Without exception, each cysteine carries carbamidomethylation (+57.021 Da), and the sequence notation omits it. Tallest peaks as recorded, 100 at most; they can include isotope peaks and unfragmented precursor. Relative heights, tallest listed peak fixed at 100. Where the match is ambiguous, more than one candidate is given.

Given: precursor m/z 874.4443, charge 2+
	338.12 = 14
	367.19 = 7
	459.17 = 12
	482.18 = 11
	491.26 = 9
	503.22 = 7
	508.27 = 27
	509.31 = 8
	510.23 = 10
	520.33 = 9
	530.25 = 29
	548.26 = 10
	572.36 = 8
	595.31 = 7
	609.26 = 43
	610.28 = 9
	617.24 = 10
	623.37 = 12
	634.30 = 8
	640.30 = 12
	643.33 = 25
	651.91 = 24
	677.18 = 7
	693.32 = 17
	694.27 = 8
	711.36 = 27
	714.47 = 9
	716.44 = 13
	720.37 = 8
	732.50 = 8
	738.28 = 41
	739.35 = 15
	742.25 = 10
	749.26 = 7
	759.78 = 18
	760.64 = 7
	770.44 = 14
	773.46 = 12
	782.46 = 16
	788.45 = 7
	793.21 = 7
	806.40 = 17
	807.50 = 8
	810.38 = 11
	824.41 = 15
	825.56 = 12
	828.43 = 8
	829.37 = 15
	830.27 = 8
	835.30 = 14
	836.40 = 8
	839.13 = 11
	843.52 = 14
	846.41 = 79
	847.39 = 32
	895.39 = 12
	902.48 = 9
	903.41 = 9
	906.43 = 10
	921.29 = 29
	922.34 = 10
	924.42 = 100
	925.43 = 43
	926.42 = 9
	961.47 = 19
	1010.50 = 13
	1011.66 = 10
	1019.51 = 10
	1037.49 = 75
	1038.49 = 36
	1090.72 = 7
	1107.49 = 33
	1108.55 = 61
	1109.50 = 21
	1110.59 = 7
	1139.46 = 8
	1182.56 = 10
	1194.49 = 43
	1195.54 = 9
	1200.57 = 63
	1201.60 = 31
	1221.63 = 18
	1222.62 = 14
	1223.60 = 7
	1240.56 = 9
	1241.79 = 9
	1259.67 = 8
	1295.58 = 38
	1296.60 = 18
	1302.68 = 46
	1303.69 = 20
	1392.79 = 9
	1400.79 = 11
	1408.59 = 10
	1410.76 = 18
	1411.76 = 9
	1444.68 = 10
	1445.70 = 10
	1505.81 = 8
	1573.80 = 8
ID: LAYSLYLADETGIYR
Certainty: 90%
PTMs: none; Mass error: -5.0 ppm; Intensity explained: 45%; Backbone bonds with an ion: 11 of 14; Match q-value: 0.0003; Protein: P60-like lipoprotein (mhp364, Q600U0); Protein positions: 495-509
What each peak is: 924.42 y8, 1037.49 y9, 1200.57 y10, 609.26 y5, 925.43 y8 M+1, 738.28 y6, 1038.49 y9 M+1, 1201.60 y10 M+1, 530.25 b5-H2O, 508.27 y4, 711.36 b6, 1410.76 b13, 806.40 b7-H2O, 693.32 b6-H2O, 782.46 y13²⁺, 739.35 y6 M+1, 824.41 b7, 338.12 y2, 1010.50 b9, 895.39 b8, 1400.79 y12, 548.26 b5, 1182.56 y10-H2O, 1019.51 y9-H2O, 906.43 y8-H2O, 1011.66 b9 M+1, 1240.56 b11, 610.28 y5 M+1, 491.26 y4-NH3, 1411.76 b13 M+1, 520.33 a5, 807.50 b7-H2O M+1, 720.37 y6-H2O, 1139.46 b10, 694.27 b6-H2O M+1, 1573.80 b14, 509.31 y4 M+1

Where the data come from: Species listed for the study: Mesomycoplasma hyopneumoniae 232 and Mycoplasma feriruminatoris. Conditions of this sample: strain: 232; material: cells; medium: Hayflick medium without glucose with 0.5% sodium pyruvate; time: 48 h growth. Protein digestion was performed with trypsin. Instrument: LTQ Orbitrap Velos, CID. Fragments were measured at unit resolution, so match them within 0.5 m/z.